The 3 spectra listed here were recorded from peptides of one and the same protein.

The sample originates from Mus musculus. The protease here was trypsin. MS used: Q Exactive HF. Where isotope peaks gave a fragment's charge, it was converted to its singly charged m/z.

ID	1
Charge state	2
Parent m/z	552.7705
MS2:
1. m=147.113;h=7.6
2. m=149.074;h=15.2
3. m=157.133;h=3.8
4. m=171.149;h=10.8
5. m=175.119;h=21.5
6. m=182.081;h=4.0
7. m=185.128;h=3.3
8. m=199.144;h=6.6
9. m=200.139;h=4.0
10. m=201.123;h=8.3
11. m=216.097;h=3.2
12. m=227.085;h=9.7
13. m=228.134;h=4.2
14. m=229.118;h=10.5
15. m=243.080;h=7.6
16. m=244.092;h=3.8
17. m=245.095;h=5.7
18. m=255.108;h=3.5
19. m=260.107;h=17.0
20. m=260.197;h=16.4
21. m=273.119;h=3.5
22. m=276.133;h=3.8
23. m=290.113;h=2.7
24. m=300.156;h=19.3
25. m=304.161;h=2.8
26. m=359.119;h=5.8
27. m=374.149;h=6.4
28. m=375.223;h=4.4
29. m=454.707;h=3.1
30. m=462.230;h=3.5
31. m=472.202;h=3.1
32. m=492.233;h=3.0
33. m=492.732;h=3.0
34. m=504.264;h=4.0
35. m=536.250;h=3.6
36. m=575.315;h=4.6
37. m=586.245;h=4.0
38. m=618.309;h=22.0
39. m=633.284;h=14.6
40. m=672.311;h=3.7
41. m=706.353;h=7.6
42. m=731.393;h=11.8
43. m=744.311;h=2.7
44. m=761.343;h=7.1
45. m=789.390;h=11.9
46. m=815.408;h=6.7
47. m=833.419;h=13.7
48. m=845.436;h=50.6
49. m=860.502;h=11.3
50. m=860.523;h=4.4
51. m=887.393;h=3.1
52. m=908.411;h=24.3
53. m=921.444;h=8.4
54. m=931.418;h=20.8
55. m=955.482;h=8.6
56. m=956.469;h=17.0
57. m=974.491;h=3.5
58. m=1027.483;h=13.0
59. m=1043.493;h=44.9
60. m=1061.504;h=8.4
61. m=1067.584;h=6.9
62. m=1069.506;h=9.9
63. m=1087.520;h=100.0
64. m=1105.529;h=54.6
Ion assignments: 147.11 y1, 260.20 y2, 375.22 y3, 504.26 y4, 618.31 y5, 731.39 y6, 845.44 y7, 260.11 b2, 374.15 b3, 955.48 y8-H2O, 956.47 y8-NH3, 243.08 b2-NH3, 359.12 int. NED, 472.20 int. INED
Call: MQNINEDLK
Match confidence: firm, 99%
Other possibilities: nothing close

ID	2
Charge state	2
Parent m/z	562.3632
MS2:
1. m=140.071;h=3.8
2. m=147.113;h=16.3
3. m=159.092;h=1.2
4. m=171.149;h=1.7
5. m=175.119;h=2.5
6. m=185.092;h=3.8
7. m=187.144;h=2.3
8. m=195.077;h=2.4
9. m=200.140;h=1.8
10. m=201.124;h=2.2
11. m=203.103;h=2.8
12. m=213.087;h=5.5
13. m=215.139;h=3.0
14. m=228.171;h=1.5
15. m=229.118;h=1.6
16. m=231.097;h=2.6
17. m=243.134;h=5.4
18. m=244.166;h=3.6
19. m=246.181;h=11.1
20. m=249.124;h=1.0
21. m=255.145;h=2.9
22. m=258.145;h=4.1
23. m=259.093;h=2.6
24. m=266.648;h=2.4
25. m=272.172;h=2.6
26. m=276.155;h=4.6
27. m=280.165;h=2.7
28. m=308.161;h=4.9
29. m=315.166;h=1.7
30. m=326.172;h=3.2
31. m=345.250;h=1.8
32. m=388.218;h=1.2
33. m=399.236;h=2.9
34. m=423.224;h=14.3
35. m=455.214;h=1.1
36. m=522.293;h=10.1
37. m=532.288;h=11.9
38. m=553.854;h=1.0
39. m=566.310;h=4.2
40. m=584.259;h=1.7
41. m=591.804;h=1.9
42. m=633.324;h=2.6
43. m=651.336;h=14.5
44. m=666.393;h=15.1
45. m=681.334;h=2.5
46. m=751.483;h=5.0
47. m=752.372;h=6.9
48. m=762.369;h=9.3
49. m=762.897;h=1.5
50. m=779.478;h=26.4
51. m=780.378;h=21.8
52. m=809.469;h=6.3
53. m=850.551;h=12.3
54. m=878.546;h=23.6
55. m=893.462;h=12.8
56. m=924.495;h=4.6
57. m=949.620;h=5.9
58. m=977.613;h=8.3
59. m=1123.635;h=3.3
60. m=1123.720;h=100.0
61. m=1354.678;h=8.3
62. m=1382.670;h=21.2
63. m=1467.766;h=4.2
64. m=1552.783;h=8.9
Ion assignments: 147.11 y1, 246.18 y2, 345.25 y3, 399.24 b3, 666.39 b6, 779.48 b7, 878.55 b8, 977.61 b9, 228.17 y2-H2O, 751.48 a7, 850.55 a8, 949.62 a9, 553.85 p-NH3(2+), 1123.72 p
Call: RLEPLGIVVK
Match confidence: firm, 99%
Other possibilities: nothing close

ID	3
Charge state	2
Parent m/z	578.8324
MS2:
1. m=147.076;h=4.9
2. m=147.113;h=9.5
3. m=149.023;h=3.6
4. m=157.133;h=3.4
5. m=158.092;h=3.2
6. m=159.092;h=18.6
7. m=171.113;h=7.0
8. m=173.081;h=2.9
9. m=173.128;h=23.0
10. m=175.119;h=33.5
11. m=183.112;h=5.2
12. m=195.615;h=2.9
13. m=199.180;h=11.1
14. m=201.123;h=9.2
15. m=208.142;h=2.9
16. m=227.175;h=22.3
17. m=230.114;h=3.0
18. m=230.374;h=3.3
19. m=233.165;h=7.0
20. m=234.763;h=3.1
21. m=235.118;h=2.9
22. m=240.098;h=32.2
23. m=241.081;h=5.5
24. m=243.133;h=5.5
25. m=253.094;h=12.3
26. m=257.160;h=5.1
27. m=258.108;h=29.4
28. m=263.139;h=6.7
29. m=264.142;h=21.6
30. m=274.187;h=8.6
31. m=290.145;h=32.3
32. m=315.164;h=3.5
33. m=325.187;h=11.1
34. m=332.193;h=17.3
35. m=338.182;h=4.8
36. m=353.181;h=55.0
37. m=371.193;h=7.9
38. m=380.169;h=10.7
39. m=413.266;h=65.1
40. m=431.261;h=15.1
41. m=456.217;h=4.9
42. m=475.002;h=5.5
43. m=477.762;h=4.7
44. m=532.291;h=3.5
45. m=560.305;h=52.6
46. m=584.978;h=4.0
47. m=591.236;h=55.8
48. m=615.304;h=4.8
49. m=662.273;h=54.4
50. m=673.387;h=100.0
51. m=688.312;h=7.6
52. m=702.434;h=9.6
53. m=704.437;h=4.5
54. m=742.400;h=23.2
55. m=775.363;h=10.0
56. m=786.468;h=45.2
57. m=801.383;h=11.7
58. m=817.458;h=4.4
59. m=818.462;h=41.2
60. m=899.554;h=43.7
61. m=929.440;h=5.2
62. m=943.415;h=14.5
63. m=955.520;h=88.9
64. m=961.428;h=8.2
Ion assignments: 147.11 y1, 332.19 y3, 431.26 y4, 560.31 y5, 673.39 y6, 786.47 y7, 899.55 y8, 258.11 b2, 371.19 b3, 257.16 y2-H2O, 315.16 y3-NH3, 240.10 b2-H2O, 241.08 b2-NH3, 353.18 b3-H2O, 230.11 a2
Call: EQLLIEVGQK
Match confidence: firm, 99%
Other possibilities: nothing close

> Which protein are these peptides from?
Activating signal cointegrator 1 complex subunit 3 (Ascc3, E9PZJ8).